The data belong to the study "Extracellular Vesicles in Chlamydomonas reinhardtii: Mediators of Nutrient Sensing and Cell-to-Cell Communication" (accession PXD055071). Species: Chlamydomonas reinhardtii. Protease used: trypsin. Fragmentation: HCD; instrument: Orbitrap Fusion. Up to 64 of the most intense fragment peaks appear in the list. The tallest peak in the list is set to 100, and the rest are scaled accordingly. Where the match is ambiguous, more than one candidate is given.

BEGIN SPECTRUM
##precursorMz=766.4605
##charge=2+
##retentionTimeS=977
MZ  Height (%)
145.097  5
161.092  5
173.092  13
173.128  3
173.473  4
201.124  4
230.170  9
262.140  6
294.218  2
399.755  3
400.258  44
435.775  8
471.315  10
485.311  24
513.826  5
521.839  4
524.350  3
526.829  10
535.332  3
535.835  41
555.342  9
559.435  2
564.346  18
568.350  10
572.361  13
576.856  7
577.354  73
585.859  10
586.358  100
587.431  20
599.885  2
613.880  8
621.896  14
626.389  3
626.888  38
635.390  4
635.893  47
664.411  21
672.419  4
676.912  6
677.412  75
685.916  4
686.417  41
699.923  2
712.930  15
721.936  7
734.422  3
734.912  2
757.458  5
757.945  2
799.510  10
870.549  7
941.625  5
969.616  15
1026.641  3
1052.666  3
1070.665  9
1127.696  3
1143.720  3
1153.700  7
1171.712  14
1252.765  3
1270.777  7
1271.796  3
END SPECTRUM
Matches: {"(tmt)-K(tmt)PDAVTTVTAA": "very high"}
Calculated monoisotopic mass: 1530.9023 Da
Precursor error: +2.7 ppm
Matched intensity: 72%
Bonds covered: 9 of 10
Protein: Centromere protein J C-terminal domain-containing protein (CHLRE_06g303200v5, A0A2K3DR82)
Organism: Chlamydomonas reinhardtii
Precursor neutral mass: 1530.906 Da
Stretches of unproven order: P2-D3
Peaks accounted for: 586.358 (b7^2); 677.412 (b9-18^2); 577.354 (b7-18^2); 635.893 (b8^2); 686.417 (b9^2); 535.835 (b6^2); 626.888 (b8-18^2); 485.311 (b5^2); 587.431 (b1); 712.930 (b10-18^2); 969.616 (b5); 1171.712 (b7); 173.092 (internal TA); 526.829 (b6-18^2); 799.510 (b3); 1070.665 (b6); 230.170 (intact tag); 870.549 (b4); 1153.700 (b7-18); 1270.777 (b8); 721.936 (b10^2); 262.140 (y3); 161.092 (y2); 145.097 (internal TA-28); 757.458 (parent-18^2); 941.625 (a5); 201.124 (internal VT); 1252.765 (b8-18); 173.128 (internal VT-28); 1143.720 (a7); 559.435 (a1); 757.945 (parent-17^2)